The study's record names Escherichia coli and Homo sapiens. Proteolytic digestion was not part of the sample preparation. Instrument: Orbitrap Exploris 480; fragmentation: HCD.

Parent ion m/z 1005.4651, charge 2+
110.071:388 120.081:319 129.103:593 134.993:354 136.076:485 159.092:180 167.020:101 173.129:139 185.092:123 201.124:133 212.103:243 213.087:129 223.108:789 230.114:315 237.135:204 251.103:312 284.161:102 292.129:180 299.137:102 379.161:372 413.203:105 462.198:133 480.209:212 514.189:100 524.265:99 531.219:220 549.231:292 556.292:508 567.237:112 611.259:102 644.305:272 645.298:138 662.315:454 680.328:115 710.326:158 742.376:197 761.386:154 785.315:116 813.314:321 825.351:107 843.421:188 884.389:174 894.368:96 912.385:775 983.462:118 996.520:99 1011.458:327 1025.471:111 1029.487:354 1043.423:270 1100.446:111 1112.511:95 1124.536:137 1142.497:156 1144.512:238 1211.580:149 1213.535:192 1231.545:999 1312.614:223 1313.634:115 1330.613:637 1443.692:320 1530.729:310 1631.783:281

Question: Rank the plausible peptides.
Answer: SYQTSLVSDGETWHVMGI, near certain, 99%

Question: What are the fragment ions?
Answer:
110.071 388 Imm-H
120.081 319 ?
129.103 593 ?
134.993 354 ?
136.076 485 Imm-Y
159.092 180 Imm-W
167.020 101 ?
173.129 139 internal SL-CO
185.092 123 ?
201.124 133 internal SL
212.103 243 internal QT-H2O
213.087 129 ?
223.108 789 a2+
230.114 315 internal QT
237.135 204 internal HV
251.103 312 b2+
284.161 102 ?
292.129 180 internal YQ
299.137 102 ?
379.161 372 b3+
413.203 105 ?
462.198 133 b4-H2O+
480.209 212 b4+
514.189 100 ?
524.265 99 internal TWHV
531.219 220 ?
549.231 292 b5-H2O+
556.292 508 y5+
567.237 112 b5+
611.259 102 ?
644.305 272 ?
645.298 138 ?
662.315 454 b6-H2O+
680.328 115 b6+
710.326 158 ?
742.376 197 y6+
761.386 154 b7-H2O+
785.315 116 ?
813.314 321 ?
825.351 107 ?
843.421 188 y7+
884.389 174 ?
894.368 96 ?
912.385 775 ?
983.462 118 ?
996.520 99 ?
1011.458 327 ?
1025.471 111 ?
1029.487 354 y9+
1043.423 270 ?
1100.446 111 ?
1112.511 95 ?
1124.536 137 ?
1142.497 156 ?
1144.512 238 y10+
1211.580 149 ?
1213.535 192 y11-H2O+
1231.545 999 y11+
1312.614 223 y12-H2O+
1313.634 115 ?
1330.613 637 y12+
1443.692 320 y13+
1530.729 310 y14+
1631.783 281 y15+

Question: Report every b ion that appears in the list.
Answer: b2, b3, b4, b5 and b6.

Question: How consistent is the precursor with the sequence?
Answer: The computed m/z is 1005.4673; the error is therefore -2.2 ppm.

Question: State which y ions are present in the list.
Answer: y5, y6, y7, y9, y10, y11, y12, y13, y14 and y15.